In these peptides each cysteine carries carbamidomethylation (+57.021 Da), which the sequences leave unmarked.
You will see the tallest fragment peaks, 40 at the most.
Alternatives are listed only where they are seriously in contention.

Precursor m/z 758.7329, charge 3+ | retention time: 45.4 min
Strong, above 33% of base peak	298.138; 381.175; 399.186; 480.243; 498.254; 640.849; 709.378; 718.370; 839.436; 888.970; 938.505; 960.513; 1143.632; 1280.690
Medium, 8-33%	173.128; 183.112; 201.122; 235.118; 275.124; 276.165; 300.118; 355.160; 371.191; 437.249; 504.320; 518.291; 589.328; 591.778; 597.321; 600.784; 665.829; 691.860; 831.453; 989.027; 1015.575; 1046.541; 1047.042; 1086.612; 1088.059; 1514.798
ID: (+26.02)-VGDTVVYPHHGAALIEAIETR (0.85) / something unlisted (0.15)
Mods: an acetaldehyde adduct on the N-terminus
Theoretical neutral mass: 2273.1804 Da
Precursor error: -1.6 ppm
Bond coverage: 17 of 20
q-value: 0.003
Precursor neutral mass: 2273.177 Da
Order not shown by the fragments: V1-G2, I18-E19, T20-R21
What each peak is: 888.970 (y16^2+), 381.175 (b4-H2O), 399.186 (b4), 480.243 (b5-H2O), 1143.632 (y11), 839.436 (y15^2+), 640.849 (y12^2+), 709.378 (y13^2+), 298.138 (b3), 498.254 (b5), 938.505 (y17^2+), 1280.690 (y12), 718.370 (y6), 1047.042 (y19^2+ M+1), 831.453 (y7), 597.321 (b6), 276.165 (y2), 183.112 (b2), 589.328 (y5), 371.191 (a4), 235.118 (int(PH)), 989.027 (y18^2+), 1046.541 (y19^2+), 1015.575 (y9), 1086.612 (y10), 665.829 (b13^2+), 173.128 (int(TV-CO)), 1514.798 (y14), 518.291 (y4), 275.124 (int(HH)), 201.122 (int(TV))

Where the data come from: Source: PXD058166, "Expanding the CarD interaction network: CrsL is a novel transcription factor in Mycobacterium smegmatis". The sample under study is from Mycolicibacterium smegmatis. Sample details: material: cells; genotype: CarD-FLAG; treatment: anhydrotetracycline induction; dose: 1 ng/mL anhydrotetracycline; time: exponential phase (6 h); medium: Middlebrook 7H9 with 0.2% glycerol and 0.05% Tween 80; extract: anti-FLAG immunoprecipitation eluate. Protease: trypsin. Fragmentation was carried out by HCD, with Orbitrap Fusion Lumos as the instrument.